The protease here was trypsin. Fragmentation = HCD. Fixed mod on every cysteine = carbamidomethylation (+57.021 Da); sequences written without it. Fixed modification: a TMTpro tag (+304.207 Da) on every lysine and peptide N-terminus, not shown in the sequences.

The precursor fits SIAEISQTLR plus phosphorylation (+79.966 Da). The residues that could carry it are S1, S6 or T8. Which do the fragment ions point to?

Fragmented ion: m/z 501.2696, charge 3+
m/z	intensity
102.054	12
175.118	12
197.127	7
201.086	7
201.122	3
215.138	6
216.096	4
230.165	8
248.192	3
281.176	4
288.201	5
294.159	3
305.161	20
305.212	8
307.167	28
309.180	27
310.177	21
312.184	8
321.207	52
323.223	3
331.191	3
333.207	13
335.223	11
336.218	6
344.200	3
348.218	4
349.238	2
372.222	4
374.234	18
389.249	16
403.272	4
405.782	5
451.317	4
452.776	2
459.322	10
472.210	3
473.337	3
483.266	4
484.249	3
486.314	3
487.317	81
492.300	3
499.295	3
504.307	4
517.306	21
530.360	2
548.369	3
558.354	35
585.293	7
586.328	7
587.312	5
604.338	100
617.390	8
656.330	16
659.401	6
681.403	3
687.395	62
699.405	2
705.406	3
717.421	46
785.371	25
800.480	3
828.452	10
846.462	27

So it is S1: S[Phospho]IAEISQTLR. S1, not S6, is consistent with y5 at 604.338, y6 at 717.421 and y7 at 846.462. S1, not T8, is consistent with y5 at 604.338, y6 at 717.421 and y7 at 846.462.

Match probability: 99%
Matched peaks: y5 604.338; b2-H3PO4 487.317; b4-H3PO4 687.395; y6 717.421; b3-H3PO4 558.354; y7 846.462; b4 785.371; y4 517.306; b3 656.330; y3 389.249; E immonium 102.054; y1 175.118; y7-H2O 828.452; whole tag 305.212; y5-H2O 586.328; int. AE 201.086; b2 585.293; int. TL-H2O 197.127; int. TL 215.138; y2 288.201; y5-NH3 587.312; y3-NH3 372.222; int. SQ 216.096; int. IS 201.122; b5-H3PO4 800.480; y9^3 344.200; y5-NH3^2 294.159; y4-H2O 499.295; b1 472.210; y6-H2O 699.405